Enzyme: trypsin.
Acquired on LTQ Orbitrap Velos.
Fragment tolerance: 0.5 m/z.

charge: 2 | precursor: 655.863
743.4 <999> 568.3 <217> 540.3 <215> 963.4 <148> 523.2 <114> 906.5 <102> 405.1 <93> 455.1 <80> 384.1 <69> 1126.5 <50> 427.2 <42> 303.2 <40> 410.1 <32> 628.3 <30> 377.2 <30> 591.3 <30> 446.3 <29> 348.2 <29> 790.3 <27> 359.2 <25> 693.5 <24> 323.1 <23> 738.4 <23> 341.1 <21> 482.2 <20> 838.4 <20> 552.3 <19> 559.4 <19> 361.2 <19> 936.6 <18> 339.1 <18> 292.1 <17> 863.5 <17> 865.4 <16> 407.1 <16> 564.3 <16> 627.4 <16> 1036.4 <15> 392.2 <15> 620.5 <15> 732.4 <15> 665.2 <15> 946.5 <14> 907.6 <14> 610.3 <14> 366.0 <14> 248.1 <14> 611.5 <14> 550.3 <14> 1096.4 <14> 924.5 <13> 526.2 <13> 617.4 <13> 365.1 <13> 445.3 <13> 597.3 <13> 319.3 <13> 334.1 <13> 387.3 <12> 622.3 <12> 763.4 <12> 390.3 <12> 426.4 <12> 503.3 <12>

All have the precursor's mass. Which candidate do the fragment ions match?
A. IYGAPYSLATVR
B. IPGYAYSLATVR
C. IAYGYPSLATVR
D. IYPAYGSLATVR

C; IAYGYPSLATVR. Matches among the b and y ions: 8 for A, 7 for B, 13 for C and 6 for D.

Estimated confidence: 99%
Peak assignments: {"348.2": "b3", "377.2": "a4", "405.1": "b4", "446.3": "y4", "540.3": "a5", "568.3": "b5", "628.3": "y6-H2O", "743.4": "y7", "906.5": "y8", "907.6": "y8 isotope", "963.4": "y9", "1126.5": "y10"}